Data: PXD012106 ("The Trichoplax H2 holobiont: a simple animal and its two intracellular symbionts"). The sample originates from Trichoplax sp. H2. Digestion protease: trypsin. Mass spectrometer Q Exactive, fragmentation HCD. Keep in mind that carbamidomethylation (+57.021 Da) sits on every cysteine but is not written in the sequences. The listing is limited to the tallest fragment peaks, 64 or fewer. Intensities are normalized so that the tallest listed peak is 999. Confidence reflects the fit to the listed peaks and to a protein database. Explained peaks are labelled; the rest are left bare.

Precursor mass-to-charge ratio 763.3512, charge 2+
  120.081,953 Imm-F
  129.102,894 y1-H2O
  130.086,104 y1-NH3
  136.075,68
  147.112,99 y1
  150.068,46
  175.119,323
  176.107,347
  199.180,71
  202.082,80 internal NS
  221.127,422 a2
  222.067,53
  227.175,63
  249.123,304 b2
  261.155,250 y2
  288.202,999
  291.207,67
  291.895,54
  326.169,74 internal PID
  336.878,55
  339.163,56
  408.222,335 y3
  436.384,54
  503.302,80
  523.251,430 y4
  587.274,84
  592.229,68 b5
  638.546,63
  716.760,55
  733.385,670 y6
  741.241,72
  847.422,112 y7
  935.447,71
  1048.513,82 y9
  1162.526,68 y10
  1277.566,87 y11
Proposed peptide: FTDNNSNPIDFNK (99%)
Molecular formula: C66H96N18O24
Monoisotopic mass: 1524.6845 Da
Cleavages seen: 10 of 12
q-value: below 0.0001
From protein: SH3 domain-containing protein (TRIADDRAFT_59503, B3S5L2)
Protein positions: 64-76
Observed mass: 1524.688 Da